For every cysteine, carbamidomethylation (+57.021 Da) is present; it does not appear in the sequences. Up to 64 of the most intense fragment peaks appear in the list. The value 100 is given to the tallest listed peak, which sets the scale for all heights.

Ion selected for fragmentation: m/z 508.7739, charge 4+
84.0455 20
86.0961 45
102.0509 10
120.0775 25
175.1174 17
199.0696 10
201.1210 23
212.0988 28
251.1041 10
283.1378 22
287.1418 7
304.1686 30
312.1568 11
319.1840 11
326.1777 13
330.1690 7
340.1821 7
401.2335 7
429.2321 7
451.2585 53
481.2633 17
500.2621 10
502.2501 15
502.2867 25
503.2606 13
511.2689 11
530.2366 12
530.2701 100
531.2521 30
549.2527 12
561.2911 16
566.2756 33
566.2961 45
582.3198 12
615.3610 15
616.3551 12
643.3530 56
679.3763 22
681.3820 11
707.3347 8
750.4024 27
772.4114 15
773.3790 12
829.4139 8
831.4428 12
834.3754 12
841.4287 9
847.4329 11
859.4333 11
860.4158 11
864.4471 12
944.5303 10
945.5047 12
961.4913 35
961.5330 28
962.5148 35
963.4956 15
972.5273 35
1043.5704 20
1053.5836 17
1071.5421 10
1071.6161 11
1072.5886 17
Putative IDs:
  RFPELESLVPNALDYIR, probability 99%
Mods: none | Formula: C93H146N24O27 | Calculated mass: 2031.0789 Da | Backbone bonds with an ion: 13 of 16 | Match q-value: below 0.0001 | Taxon: Homo sapiens | Precursor neutral mass: 2031.066 Da | Residues the ladder does not order: R1-P3, Y15-I16
Labelled peaks:
84.0455 20 imm(E-H2O)
86.0961 45 imm(L/I)
102.0509 10 unknown
120.0775 25 unknown
175.1174 17 y1
199.0696 10 unknown
201.1210 23 b3++
212.0988 28 unknown
251.1041 10 unknown
283.1378 22 int. PNA
287.1418 7 unknown
304.1686 30 unknown
312.1568 11 unknown
319.1840 11 unknown
326.1777 13 unknown
330.1690 7 unknown
340.1821 7 unknown
401.2335 7 b3
429.2321 7 int. ESLV
451.2585 53 y3
481.2633 17 y8++
500.2621 10 unknown
502.2501 15 unknown
502.2867 25 unknown
503.2606 13 unknown
511.2689 11 unknown
530.2366 12 unknown
530.2701 100 b4
531.2521 30 unknown
549.2527 12 unknown
561.2911 16 unknown
566.2756 33 unknown
566.2961 45 y4
582.3198 12 unknown
615.3610 15 a5
616.3551 12 unknown
643.3530 56 b5
679.3763 22 y5
681.3820 11 unknown
707.3347 8 unknown
750.4024 27 y6
772.4114 15 b6
773.3790 12 unknown
829.4139 8 unknown
831.4428 12 unknown
834.3754 12 unknown
841.4287 9 b7-H2O
847.4329 11 y7-NH3
859.4333 11 b7
860.4158 11 unknown
864.4471 12 y7
944.5303 10 unknown
945.5047 12 unknown
961.4913 35 y8
961.5330 28 unknown
962.5148 35 unknown
963.4956 15 unknown
972.5273 35 b8
1043.5704 20 y9-NH3
1053.5836 17 b9-H2O
1071.5421 10 unknown
1071.6161 11 unknown
1072.5886 17 unknown

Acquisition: Source organism: Homo sapiens. The sample: material: induced pluripotent stem cells; strain: 32R1-P32. For digestion, trypsin was used. Instrument of acquisition: TripleTOF 5600.